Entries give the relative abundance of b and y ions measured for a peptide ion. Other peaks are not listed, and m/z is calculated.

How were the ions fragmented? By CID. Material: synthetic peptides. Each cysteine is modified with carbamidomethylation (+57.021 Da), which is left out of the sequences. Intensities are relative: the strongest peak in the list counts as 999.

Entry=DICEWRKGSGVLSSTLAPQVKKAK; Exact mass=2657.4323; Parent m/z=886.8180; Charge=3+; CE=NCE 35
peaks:
(287.208, 4) y5^2+
(346.245, 33) y3
(351.237, 8) y6^2+
(389.149, 88) b3
(399.763, 17) y7^2+
(435.282, 5) y8^2+
(474.340, 101) y4
(518.192, 87) b4
(523.248, 15) b8^2+
(542.348, 37) y10^2+
(573.408, 82) y5
(595.275, 38) b10^2+
(629.380, 100) y12^2+
(644.809, 94) b11^2+
(701.351, 128) b12^2+
(701.467, 128) y6
(704.271, 78) b5
(735.456, 41) y14^2+
(788.383, 67) b14^2+
(798.520, 999) y7
(807.483, 175) y16^2+
(835.994, 72) y17^2+
(860.372, 298) b6
(869.557, 855) y8
(895.449, 46) b16^2+
(900.041, 40) y18^2+
(978.092, 43) y19^2+
(979.494, 74) b18^2+
(982.641, 280) y9
(988.467, 334) b7
(1043.523, 162) b19^2+
(1045.488, 27) b8
(1071.131, 85) y20^2+
(1083.688, 164) y10
(1093.057, 71) b20^2+
(1132.520, 66) b9
(1135.653, 182) y21^2+
(1157.105, 161) b21^2+
(1170.720, 189) y11
(1215.668, 67) y22^2+
(1221.152, 219) b22^2+
(1256.671, 146) b23^2+
(1257.753, 263) y12
(1288.610, 86) b11
(1370.837, 64) y13
(1401.694, 63) b12
(1469.905, 2) y14
(1488.726, 22) b13
(1526.927, 9) y15
(1575.758, 2) b14
(1613.958, 13) y16
(1676.806, 10) b15
(1789.890, 8) b16
(1860.927, 12) b17
(1955.176, 2) y19

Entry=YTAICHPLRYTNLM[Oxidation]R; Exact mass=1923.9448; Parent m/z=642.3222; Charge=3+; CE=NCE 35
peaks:
(218.123, 1) y3^2+
(265.118, 57) b2
(275.144, 2) y4^2+
(322.154, 3) y2
(336.155, 29) b3
(373.668, 5) b6^2+
(407.200, 6) y6^2+
(422.195, 13) b7^2+
(435.238, 3) y3
(449.239, 23) b4
(485.250, 20) y7^2+
(541.792, 14) y8^2+
(549.281, 23) y4
(556.787, 39) b9^2+
(590.319, 221) y9^2+
(609.270, 31) b5
(638.319, 2) b10^2+
(650.329, 7) y5
(658.848, 190) y10^2+
(738.864, 538) y11^2+
(745.864, 9) b12^2+
(746.329, 56) b6
(795.406, 335) y12^2+
(802.406, 8) b13^2+
(813.392, 24) y6
(830.924, 999) y13^2+
(843.382, 8) b7
(875.924, 17) b14^2+
(881.448, 182) y14^2+
(956.466, 6) b8
(969.493, 1) y7
(1082.578, 1) y8
(1179.630, 1) y9

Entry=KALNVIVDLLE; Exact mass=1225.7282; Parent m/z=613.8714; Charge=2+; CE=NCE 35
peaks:
(200.139, 4) b2
(261.145, 215) y2
(263.671, 7) b5^2+
(313.223, 11) b3
(320.213, 8) b6^2+
(374.229, 41) y3
(427.261, 52) b8^2+
(427.266, 52) b4
(483.803, 260) b9^2+
(489.255, 131) y4
(526.335, 351) b5
(540.345, 999) b10^2+
(588.324, 157) y5
(639.419, 85) b6
(701.408, 119) y6
(738.487, 172) b7
(800.476, 29) y7
(853.514, 73) b8
(914.519, 14) y8
(966.598, 457) b9
(1027.603, 6) y9
(1079.682, 288) b10
(1098.641, 29) y10

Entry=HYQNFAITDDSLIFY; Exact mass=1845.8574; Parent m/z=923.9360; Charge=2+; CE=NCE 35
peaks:
(301.130, 4) b2
(329.150, 162) y2
(429.188, 19) b3
(437.714, 5) b7^2+
(442.234, 41) y3
(488.238, 9) b8^2+
(543.231, 24) b4
(555.318, 9) y4
(603.265, 12) b10^2+
(642.350, 10) y5
(646.781, 58) b11^2+
(690.299, 87) b5
(703.323, 175) b12^2+
(757.377, 12) y6
(759.865, 632) b13^2+
(761.337, 256) b6
(833.399, 999) b14^2+
(872.404, 29) y7
(874.421, 474) b7
(973.451, 235) y8
(975.468, 101) b8
(1086.535, 54) y9
(1090.495, 41) b9
(1157.573, 36) y10
(1205.522, 30) b10
(1292.554, 41) b11
(1304.641, 11) y11
(1405.638, 169) b12
(1418.684, 6) y12
(1518.722, 343) b13
(1546.742, 1) y13
(1665.791, 2) b14

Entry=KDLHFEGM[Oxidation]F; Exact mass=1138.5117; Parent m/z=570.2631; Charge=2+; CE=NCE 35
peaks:
(166.086, 15) y1
(244.129, 42) b2
(313.122, 48) y2
(321.174, 4) b5^2+
(357.213, 73) b3
(370.143, 115) y3
(385.695, 10) b6^2+
(392.160, 4) y6^2+
(414.206, 30) b7^2+
(487.724, 999) b8^2+
(494.272, 455) b4
(499.186, 81) y4
(506.216, 8) y8^2+
(641.341, 307) b5
(646.254, 327) y5
(770.383, 304) b6
(783.313, 169) y6
(827.405, 80) b7
(896.397, 64) y7
(974.440, 70) b8
(1011.424, 100) y8

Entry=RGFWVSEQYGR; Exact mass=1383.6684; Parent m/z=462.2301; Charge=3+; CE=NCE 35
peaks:
(175.119, 14) y1
(181.103, 1) b3^2+
(198.106, 16) y3^2+
(214.130, 6) b2
(232.140, 230) y2
(262.135, 84) y4^2+
(274.142, 57) b4^2+
(323.677, 537) b5^2+
(326.656, 149) y5^2+
(361.198, 248) b3
(367.193, 431) b6^2+
(370.172, 999) y6^2+
(395.204, 626) y3
(419.706, 82) y7^2+
(431.714, 242) b7^2+
(495.743, 227) b8^2+
(512.746, 21) y8^2+
(523.262, 814) y4
(547.278, 410) b4
(577.275, 333) b9^2+
(586.280, 5) y9^2+
(605.786, 27) b10^2+
(614.791, 3) y10^2+
(646.346, 855) b5
(652.305, 294) y5
(733.378, 164) b6
(739.337, 751) y6
(838.405, 11) y7
(862.421, 49) b7
(990.479, 14) b8